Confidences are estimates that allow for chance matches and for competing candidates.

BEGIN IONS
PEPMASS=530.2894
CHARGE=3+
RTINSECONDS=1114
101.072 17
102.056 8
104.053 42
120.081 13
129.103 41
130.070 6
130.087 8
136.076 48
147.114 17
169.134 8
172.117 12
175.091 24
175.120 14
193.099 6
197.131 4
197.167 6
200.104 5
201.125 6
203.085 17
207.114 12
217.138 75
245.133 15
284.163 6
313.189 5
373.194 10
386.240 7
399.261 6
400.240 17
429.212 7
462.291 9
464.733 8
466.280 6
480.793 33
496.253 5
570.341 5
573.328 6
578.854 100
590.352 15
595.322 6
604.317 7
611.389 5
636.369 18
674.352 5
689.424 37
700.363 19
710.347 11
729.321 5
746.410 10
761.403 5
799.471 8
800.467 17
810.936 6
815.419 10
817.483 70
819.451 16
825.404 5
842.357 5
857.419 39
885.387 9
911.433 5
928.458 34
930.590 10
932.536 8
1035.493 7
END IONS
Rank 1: KLLAQGYDSFYRK
Assignment confidence: probable
Modified residues: none
Formula: C74H113N19O20
Calculated monoisotopic mass: 1587.8409 Da
Error: +3.4 ppm
Share of listed intensity explained: 18%
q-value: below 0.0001
Source protein: 3-hydroxyacyl-CoA dehydrogenase, NAD binding domain protein (DEACI_1576, A0A8S0WYR0)
Residues: 429-441
Taxon: Acididesulfobacillus acetoxydans
Annotated peaks:
101.072 → imm(Q)
120.081 → imm(F)
129.103 → y1-H2O
130.087 → y1-NH3
136.076 → imm(Y)
147.114 → y1
169.134 → b3-H2O(2+)
466.280 → y3
611.389 → b6
674.352 → y11(2+)
815.419 → y6
1035.493 → y8

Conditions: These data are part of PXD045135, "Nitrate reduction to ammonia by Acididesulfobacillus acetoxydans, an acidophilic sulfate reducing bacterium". The sample is from Acididesulfobacillus acetoxydans. Conditions of this sample: strain: DSM 29876; material: cells; medium: anoxic basal medium with glycerol and yeast extract; time: mid-exponential phase; treatment: nitrate as electron acceptor (20 mM nitrate). Digestion enzyme: trypsin. Precursors were fragmented using HCD; instrument: Orbitrap Exploris 480.